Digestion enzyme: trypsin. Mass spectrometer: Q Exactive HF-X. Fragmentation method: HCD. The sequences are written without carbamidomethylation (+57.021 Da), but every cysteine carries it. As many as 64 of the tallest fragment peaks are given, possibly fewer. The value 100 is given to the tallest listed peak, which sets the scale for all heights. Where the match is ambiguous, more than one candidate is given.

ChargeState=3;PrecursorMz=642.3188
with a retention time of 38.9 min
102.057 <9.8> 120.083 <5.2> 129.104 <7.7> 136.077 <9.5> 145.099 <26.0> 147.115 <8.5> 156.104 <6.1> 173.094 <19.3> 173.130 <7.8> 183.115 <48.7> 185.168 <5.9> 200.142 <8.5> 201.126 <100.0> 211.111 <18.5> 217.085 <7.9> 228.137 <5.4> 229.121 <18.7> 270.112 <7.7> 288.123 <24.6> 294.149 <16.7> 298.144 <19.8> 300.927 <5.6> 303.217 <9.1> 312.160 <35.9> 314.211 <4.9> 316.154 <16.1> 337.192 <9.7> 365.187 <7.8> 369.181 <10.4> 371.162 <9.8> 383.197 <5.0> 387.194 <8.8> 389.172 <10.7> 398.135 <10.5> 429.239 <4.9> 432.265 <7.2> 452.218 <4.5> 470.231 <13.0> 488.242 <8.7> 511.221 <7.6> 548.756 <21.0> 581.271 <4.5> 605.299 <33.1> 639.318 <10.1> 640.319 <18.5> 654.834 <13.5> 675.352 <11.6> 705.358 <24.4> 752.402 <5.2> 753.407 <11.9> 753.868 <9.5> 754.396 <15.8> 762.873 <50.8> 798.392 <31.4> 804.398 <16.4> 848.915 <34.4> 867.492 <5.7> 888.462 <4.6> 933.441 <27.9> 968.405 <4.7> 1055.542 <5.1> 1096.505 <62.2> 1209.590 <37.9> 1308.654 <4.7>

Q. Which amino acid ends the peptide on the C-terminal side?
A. The residue is lysine (K).

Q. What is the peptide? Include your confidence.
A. EVTADTVIYEENEERK [almost certain]

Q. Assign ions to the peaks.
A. 147.115 y1; 303.217 y2; 432.265 y3; 675.352 y5; 804.398 y6; 933.441 y7; 1096.505 y8; 548.756 y8^2; 1209.590 y9; 605.299 y9^2; 1308.654 y10; 654.834 y10^2; 705.358 y11^2; 762.873 y12^2; 798.392 y13^2; 848.915 y14^2; 229.121 b2; 129.104 y1-H2O; 753.868 y12-H2O^2; 211.111 b2-H2O; 312.160 b3-H2O; 383.197 b4-H2O; 102.057 a1; 201.126 a2; 145.099 int(TA-CO); 173.094 int(TA); 217.085 int(DT); 270.112 int(TAD-H2O); 288.123 int(TAD); 298.144 int(DTV-H2O); 314.211 int(TVI); 316.154 int(DTV); 387.194 int(VTAD); 389.172 int(TADT); 429.239 int(DTVI); 136.077 immonium Y